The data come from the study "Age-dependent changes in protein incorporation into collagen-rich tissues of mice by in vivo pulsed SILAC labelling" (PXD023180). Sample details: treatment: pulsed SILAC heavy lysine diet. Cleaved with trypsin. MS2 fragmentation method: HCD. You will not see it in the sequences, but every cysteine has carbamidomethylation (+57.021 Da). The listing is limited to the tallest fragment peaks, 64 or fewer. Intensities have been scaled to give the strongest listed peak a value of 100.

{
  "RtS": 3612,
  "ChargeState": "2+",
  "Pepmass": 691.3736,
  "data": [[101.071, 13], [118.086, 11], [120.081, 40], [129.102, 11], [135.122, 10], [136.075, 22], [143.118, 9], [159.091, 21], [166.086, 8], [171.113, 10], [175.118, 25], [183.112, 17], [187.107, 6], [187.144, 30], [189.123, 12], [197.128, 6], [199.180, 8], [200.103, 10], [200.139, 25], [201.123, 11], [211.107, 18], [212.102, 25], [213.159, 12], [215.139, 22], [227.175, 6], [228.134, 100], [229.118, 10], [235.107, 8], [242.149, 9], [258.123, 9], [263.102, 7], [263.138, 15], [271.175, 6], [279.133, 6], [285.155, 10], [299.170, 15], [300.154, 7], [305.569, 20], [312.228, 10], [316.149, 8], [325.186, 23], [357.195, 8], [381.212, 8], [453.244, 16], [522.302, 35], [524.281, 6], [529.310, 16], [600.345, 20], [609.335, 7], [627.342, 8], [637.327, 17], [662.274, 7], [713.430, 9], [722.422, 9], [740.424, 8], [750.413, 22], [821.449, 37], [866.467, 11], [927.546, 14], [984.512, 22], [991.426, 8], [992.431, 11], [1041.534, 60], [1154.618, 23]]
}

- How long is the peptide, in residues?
  12 residues long.

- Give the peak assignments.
  y1 (175.12), y4 (522.30), y5 (637.33), y6 (750.41), y7 (821.45), y8 (984.51), y9 (1041.53), y10 (1154.62), b2 (228.13), y2-NH3 (271.18), b2-NH3 (211.11), b4-NH3 (381.21), a2 (200.14), internal LG-CO (143.12), internal LG (171.11), internal LD-CO (201.12), internal LD (229.12), internal YA (235.11), internal NLG (285.16), internal ALD (300.15), Imm-Y (136.08)

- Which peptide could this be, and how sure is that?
  LNLGYALDYALR 0.90